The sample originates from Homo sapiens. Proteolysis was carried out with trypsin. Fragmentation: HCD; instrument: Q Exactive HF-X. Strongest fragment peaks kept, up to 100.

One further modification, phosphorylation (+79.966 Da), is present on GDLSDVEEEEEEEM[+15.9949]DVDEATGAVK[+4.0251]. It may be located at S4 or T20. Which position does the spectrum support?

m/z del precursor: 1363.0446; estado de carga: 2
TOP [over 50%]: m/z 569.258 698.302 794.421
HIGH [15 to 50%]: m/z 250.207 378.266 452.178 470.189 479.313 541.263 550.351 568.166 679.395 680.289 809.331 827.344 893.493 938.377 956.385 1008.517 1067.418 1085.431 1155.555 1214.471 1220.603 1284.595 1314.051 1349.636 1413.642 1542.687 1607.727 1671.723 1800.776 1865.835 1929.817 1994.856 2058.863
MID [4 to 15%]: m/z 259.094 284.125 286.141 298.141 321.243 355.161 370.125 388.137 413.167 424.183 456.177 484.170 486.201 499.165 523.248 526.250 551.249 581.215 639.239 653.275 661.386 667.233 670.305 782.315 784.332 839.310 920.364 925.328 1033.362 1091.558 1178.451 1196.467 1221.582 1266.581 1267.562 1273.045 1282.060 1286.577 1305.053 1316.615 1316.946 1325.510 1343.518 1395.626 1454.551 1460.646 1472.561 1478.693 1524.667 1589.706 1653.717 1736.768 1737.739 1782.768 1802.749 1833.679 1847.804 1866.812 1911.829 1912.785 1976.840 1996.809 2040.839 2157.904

The observation of y5 at 479.313, y8 at 794.421 and y15 at 1671.723 is consistent with S4 and inconsistent with T20. S4 is the site: GDLS[+79.9663]DVEEEEEEEM[+15.9949]DVDEATGAVK[+4.0251].

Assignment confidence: 99%
Interpreted peaks: y2 at 250.207, EE internal at 259.094, b3 at 286.141, y3 at 321.243, b4-98 at 355.161, EEE-18 internal at 370.125, y4 at 378.266, EEE internal at 388.137, b5-98 at 470.189, y5 at 479.313, y6 at 550.351, b5 at 568.166, b6-98 at 569.258, a6 at 639.239, y7-18 at 661.386, b6 at 667.233, y7 at 679.395, b7-98 at 698.302, y8 at 794.421, b8-98 at 827.344, y9 at 893.493, b8 at 925.328, b9-98 at 956.385, y10 at 1008.517, b10-98 at 1085.431, y11-64 at 1091.558, y11 at 1155.555, b11-98 at 1214.471, y12-64 at 1220.603, y12-18 at 1266.581, y12-17 at 1267.562, y12 at 1284.595, precursor-98^2 at 1314.051, b12-98 at 1343.518, y13-64 at 1349.636, y13-18 at 1395.626, y13 at 1413.642, b13-98 at 1472.561, y14-64 at 1478.693, y14-18 at 1524.667, y14 at 1542.687, y15-64 at 1607.727, y15-18 at 1653.717, y15 at 1671.723, y16-64 at 1736.768, y16-18 at 1782.768, y16 at 1800.776, b16-98 at 1833.679, y17-17 at 1912.785, y17 at 1929.817, y18-64 at 1994.856, y18-18 at 2040.839, y18 at 2058.863, y19 at 2157.904